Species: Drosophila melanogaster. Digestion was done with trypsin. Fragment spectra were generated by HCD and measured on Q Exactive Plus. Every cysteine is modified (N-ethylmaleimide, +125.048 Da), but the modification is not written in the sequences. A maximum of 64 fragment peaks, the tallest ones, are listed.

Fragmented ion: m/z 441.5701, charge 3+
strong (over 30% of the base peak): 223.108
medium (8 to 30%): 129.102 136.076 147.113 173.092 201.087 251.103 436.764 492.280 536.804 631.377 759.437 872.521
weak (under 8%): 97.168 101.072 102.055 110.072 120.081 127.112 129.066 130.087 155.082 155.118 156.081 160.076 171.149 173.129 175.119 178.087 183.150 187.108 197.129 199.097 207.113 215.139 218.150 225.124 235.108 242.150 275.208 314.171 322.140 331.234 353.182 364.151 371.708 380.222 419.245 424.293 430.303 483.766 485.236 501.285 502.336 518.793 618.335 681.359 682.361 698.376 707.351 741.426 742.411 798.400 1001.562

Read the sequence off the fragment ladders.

Precursor record: m/z 441.5701 | charge 3+ | neutral mass 1321.688 Da.

For the y series, read from the C-terminus and start from water plus a proton (19.018):
y1 147.113: +128.095 = K
y2 275.208: +128.095 = K
y4 502.336: +227.128 = a gap that could be A + R, or L/I + N, or Q + V
y5 631.377: +129.041 = E
y6 759.437: +128.060 = Q
y7 872.521: +113.084 = L/I
y8 1001.562: +129.041 = E
End of the y ladder to MH+: 321.13 = a gap, left open

b series, reading in from the N-terminus, initial value a proton (1.007):
b2 251.103: +250.096 = a gap that could be S + Y
b3 322.140: +71.037 = A

That gives [gap 250.096]AELQE[gap 227.128]KK; these steps do not settle the rest. I and L are not distinguished.

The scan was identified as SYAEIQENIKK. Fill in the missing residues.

The gap of 250.096 is SY, calculated 250.095.
The gap of 227.128 is NI, calculated 227.127.
Its calculated mass is 1321.688 Da, and the precursor gives 1321.688.

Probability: 0.99
Annotated peaks: 147.113 y1, 275.208 y2, 502.336 y4, 631.377 y5, 759.437 y6, 380.222 y6²⁺, 872.521 y7, 436.764 y7²⁺, 1001.562 y8, 501.285 y8²⁺, 536.804 y9²⁺, 618.335 y10²⁺, 251.103 b2, 322.140 b3, 129.102 y1-H2O, 130.087 y1-NH3, 741.426 y6-H2O, 742.411 y6-NH3, 371.708 y6-NH3²⁺, 492.280 y8-H2O²⁺, 223.108 a2, 173.092 int(AE-CO), 201.087 int(AE), 207.113 int(YA-CO), 235.108 int(YA), 242.150 int(IQ), 314.171 int(AEI), 364.151 int(YAE), 485.236 int(IQEN), 101.072 imm Q, 102.055 imm E, 136.076 imm Y